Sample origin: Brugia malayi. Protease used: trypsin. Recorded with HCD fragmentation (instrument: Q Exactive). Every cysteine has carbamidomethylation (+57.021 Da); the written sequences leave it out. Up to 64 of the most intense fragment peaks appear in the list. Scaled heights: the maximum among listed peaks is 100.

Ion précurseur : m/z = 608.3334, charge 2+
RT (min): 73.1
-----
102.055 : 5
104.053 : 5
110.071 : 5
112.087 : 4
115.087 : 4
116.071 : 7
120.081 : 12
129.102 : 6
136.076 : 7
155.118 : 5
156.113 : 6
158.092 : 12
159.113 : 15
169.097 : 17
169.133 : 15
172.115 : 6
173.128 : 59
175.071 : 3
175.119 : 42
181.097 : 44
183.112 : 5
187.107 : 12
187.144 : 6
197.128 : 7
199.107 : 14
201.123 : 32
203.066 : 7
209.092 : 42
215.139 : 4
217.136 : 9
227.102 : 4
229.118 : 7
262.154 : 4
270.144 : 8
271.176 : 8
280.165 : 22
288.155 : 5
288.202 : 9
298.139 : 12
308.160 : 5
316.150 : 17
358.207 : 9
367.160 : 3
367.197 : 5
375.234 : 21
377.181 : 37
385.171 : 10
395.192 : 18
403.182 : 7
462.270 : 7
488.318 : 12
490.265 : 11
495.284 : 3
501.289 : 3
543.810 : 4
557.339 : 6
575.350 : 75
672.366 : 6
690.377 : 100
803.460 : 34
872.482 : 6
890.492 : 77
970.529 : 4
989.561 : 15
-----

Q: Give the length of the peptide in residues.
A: A total of 11 residues.

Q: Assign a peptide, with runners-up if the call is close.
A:
1. EPVSLDSLSIR, probability 99%

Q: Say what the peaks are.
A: 175.119 [y1], 288.202 [y2], 375.234 [y3], 488.318 [y4], 575.350 [y5], 690.377 [y6], 803.460 [y7], 890.492 [y8], 989.561 [y9], 495.284 [y9++], 543.810 [y10++], 227.102 [b2], 158.092 [y1-NH3], 271.176 [y2-NH3], 358.207 [y3-NH3], 557.339 [y5-H2O], 672.366 [y6-H2O], 872.482 [y8-H2O], 209.092 [b2-H2O], 308.160 [b3-H2O], 395.192 [b4-H2O], 102.055 [a1], 199.107 [a2], 159.113 [VS-CO internal], 169.097 [VS-H2O internal], 169.133 [PV-CO internal], 173.128 [SL-CO internal], 175.071 [DS-CO internal], 183.112 [SL-H2O internal], 187.107 [VS internal], 197.128 [PV internal], 201.123 [SL internal], 203.066 [DS internal], 229.118 [LD internal], 270.144 [SLS-H2O internal], 288.155 [SLS internal], 298.139 [SLD-H2O internal], 316.150 [SLD internal], 403.182 [SLDS internal], 112.087 [immonium R-NH3]

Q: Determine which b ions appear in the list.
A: b2.

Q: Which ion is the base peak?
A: Assignment for m/z 690.377: y6, i.e. the last 6 residues (DSLSIR), charge 1+.